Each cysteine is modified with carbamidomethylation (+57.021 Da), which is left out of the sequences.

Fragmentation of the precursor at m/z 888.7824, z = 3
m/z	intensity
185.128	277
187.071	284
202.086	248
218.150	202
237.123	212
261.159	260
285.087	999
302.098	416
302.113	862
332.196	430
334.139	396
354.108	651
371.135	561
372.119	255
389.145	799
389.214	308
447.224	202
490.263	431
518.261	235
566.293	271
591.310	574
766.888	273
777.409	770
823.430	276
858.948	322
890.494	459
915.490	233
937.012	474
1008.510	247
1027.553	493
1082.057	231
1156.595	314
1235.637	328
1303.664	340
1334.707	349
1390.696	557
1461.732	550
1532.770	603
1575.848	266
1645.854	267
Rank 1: WDSLGEFLALAASFEHLSVTTGNAK [0.99]
Modifications: none
Formula: C121H182N30O38
Precursor error: +0.8 ppm
Cleavages seen: 19 of 24
Source protein: Isocitrate dehydrogenase [NADP] (icd, B6EIM0)
Residues: 603-627
Measured neutral mass: 2663.325 Da
Annotated peaks: internal LA = 185.13 | internal GE = 187.07 | y2 = 218.15 | y5-NH3++ = 237.12 | internal FL = 261.16 | b2 = 302.11 | y3 = 332.20 | internal GEF = 334.14 | b3-H2O = 371.14 | b3 = 389.15 | y4 = 389.21 | internal LGEF = 447.22 | y5 = 490.26 | y6 = 591.31 | y15++ = 766.89 | y8 = 777.41 | y16++ = 823.43 | y17++ = 858.95 | y9 = 890.49 | y18++ = 915.49 | y10 = 1027.55 | y21++ = 1082.06 | y11 = 1156.60 | y12 = 1303.66 | y13 = 1390.70 | y14 = 1461.73 | y15 = 1532.77 | y16 = 1645.85

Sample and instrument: The biological source of the sample is Aliivibrio salmonicida LFI1238. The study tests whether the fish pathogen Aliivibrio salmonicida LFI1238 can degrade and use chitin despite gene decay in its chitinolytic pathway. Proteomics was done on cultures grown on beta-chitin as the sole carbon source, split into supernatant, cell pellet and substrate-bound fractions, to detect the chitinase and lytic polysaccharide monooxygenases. Sample details: strain: LFI1238; medium: minimal medium with 1% beta-chitin as sole carbon source; time: mid-exponential phase. The peptides come from proteins digested with trypsin. The instrument was Q Exactive, and the fragmentation method was HCD.